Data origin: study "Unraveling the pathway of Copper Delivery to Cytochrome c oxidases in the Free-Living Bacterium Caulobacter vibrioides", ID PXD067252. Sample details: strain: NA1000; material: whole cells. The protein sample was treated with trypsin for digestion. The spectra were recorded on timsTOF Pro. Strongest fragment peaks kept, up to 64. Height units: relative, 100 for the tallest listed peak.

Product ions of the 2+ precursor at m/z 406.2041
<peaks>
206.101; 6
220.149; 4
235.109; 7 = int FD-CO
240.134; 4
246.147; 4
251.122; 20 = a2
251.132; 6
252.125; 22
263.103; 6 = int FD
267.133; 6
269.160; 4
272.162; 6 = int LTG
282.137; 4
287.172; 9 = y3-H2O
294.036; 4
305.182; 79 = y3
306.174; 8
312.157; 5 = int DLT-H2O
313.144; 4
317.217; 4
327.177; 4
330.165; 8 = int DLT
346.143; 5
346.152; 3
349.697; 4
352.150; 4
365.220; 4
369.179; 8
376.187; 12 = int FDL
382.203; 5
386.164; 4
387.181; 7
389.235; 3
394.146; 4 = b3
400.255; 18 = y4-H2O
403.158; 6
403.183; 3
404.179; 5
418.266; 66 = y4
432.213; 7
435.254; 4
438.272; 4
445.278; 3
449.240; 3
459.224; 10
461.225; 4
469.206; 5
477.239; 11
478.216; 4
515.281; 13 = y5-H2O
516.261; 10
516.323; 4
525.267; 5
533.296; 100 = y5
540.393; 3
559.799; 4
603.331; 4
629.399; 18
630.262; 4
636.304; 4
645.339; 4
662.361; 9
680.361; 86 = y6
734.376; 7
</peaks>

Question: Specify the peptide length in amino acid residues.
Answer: It contains 7 residues.

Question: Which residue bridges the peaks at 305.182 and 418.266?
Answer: That is a gap of 113.084, so it matches leucine or isoleucine (L/I) (residue mass 113.084).

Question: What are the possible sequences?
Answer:
#1 MFDLTGK - 0.98

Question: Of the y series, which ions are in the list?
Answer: y3, y4, y5 and y6.

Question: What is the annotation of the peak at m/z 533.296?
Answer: The signal at m/z 533.296 is annotated y5: the last 5 residues (DLTGK), charge 1+.

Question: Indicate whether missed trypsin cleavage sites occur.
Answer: None were missed.